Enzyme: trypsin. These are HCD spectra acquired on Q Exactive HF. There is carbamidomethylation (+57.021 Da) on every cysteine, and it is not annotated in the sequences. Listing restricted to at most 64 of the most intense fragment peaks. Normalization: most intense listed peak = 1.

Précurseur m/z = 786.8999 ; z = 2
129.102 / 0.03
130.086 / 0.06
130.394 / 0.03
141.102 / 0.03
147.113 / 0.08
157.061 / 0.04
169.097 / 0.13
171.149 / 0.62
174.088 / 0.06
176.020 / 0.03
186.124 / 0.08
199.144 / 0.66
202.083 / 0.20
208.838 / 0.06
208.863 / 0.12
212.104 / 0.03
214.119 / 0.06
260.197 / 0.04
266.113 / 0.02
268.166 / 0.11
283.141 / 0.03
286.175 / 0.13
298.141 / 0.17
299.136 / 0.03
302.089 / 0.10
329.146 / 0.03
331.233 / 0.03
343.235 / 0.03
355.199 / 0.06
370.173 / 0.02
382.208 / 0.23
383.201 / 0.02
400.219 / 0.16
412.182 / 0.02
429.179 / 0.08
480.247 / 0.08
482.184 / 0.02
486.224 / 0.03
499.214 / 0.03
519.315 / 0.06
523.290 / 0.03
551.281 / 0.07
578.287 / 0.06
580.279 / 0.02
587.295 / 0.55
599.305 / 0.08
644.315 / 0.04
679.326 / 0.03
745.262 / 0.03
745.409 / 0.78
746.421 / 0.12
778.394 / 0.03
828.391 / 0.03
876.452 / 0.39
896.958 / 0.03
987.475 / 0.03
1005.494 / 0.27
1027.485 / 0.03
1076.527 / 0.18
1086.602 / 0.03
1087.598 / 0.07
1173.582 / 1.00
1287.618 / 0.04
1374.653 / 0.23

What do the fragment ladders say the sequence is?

The precursor ion at m/z 786.8999 carries charge 2+, so its neutral mass is 1571.785 Da.

y series, reading in from the C-terminus, initial value water plus a proton (19.018):
y1 147.113: +128.095 = K
y2 260.197: +113.084 = L/I
y3 331.233: +71.036 = A
y5 519.315: +188.082 = a gap that could be S + T
y7 745.409: +226.094 = a gap that could be E + P
y8 876.452: +131.043 = M
y9 1005.494: +129.042 = E
y10 1076.527: +71.033 = A
y11 1173.582: +97.055 = P
y12 1287.618: +114.036 = N
y13 1374.653: +87.035 = S
Remainder from the last y ion to MH+: 198.14 = tentatively V + V

In the b series, reading runs from the N-terminus and begins at a proton (1.007):
b2 199.144: +198.137 = tentatively V + V
b3 286.175: +87.031 = S
b4 400.219: +114.044 = N
b 828.391: +428.172 = a gap, not read here

Reading, N- to C-terminus: {198.137}SNPAEM{226.094}{188.082}ALK (unresolved stretches are given as masses). Mass does not tell L from I, so L stands for either.

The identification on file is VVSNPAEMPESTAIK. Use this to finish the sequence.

198.137 = VV (calculated 198.137)
226.094 = PE (calculated 226.095)
188.082 = ST (calculated 188.080)
Its calculated mass is 1571.787 Da, and the precursor gives 1571.785.

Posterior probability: 99%
Labelled peaks: 1173.582 -> y11; 745.409 -> y7; 199.144 -> b2; 171.149 -> a2; 587.295 -> y11(2+); 876.452 -> y8; 1005.494 -> y9; 1374.653 -> y13; 382.208 -> b4-18; 202.083 -> int(SN); 1076.527 -> y10; 298.141 -> int(PAE); 400.219 -> b4; 169.097 -> int(PA); 286.175 -> b3; 268.166 -> b3-18; 147.113 -> y1; 429.179 -> int(PAEM); 599.305 -> int(PESTAI); 480.247 -> b5-17; 551.281 -> b6-17; 519.315 -> y5; 174.088 -> int(SN-28); 130.086 -> y1-17; 578.287 -> y11-18(2+); 1287.618 -> y12; 260.197 -> y2; 644.315 -> y12(2+); 299.136 -> int(SNP); 141.102 -> int(PA-28); 331.233 -> y3; 987.475 -> y9-18; 212.104 -> int(NP); 283.141 -> int(NPA); 129.102 -> y1-18; 828.391 -> b8; 679.326 -> y13-17(2+); 778.394 -> p-17(2+); 412.182 -> int(NPAE); 370.173 -> int(SNPA)